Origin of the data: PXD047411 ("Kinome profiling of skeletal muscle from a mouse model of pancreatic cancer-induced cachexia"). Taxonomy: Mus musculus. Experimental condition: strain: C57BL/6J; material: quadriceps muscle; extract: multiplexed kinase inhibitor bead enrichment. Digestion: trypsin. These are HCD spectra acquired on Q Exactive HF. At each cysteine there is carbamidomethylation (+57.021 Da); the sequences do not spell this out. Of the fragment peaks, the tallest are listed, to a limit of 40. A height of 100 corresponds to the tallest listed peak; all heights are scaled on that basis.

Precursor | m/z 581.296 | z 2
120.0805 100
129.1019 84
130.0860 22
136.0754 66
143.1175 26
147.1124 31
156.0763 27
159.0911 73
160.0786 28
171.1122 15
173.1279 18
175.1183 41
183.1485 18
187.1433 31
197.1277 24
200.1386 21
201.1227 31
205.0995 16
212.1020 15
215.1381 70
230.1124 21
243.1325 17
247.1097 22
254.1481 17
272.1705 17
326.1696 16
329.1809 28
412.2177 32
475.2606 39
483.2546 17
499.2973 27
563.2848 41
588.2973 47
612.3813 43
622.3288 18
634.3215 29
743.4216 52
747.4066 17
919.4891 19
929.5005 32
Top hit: MTWMIQVPR (confidence 0.99)
Modified residues: none | Chemical formula: C52H84N14O12S2 | Share of listed intensity explained: 23% | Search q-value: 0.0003 | Protein: AMP deaminase 1 (Ampd1, Q3V1D3) | Protein's organism: Mus musculus | Order taken from the database: M1-T2, Q6-V7
Fragment annotation: 159.0911: immonium W; 743.4216: y6; 612.3813: y5; 175.1183: y1; 929.5005: y7; 499.2973: y4; 272.1705: y2; 205.0995: a2